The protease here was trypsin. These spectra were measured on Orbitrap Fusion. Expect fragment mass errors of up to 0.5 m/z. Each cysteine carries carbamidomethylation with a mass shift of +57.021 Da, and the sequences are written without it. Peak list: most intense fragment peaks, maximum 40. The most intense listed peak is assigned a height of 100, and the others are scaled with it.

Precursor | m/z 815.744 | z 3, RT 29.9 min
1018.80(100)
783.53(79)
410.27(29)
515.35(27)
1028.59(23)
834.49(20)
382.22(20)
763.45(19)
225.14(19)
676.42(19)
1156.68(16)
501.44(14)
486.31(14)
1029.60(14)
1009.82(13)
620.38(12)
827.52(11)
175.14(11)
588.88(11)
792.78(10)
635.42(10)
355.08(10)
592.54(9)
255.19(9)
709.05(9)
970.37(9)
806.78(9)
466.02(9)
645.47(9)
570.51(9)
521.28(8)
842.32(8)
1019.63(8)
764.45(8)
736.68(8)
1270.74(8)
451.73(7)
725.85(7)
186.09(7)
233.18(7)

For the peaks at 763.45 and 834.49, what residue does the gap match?
The spacing of 71.04 matches alanine (A), whose residue mass is 71.04.

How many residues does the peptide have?
Residues: 24.

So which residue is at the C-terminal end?
R, arginine.

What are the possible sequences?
{"GKSHPGGGDHVFIQGHASPGIYAR": "firm"}

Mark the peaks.
y1+ 175.14
b2+ 186.09
b3-H2O+ 255.19
a4+ or y7++ 382.22
b4+ 410.27
b10++ 466.02
b12++ 588.88
y12++ 635.42
b13++ 645.47
y6+ 676.42
y13++ 709.05
y7+ 763.45
y7+ 13C 764.45
b16++ 806.78
y8+ 834.49
b17++ 842.32
y19++ 970.37
y20++ 1018.80
y10+ 1028.59
y11+ 1156.68

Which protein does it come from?
Pyruvate dehydrogenase E1 component (aceE, A0R0B0), residues 155 to 178.

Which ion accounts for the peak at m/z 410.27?
What appears at m/z 410.27 is b4+, namely the first 4 residues (GKSH), charge 1+.

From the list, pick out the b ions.
b2, b4, b10, b12, b13, b16 and b17.

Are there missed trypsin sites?
Yes; the enzyme missed 1, after K2.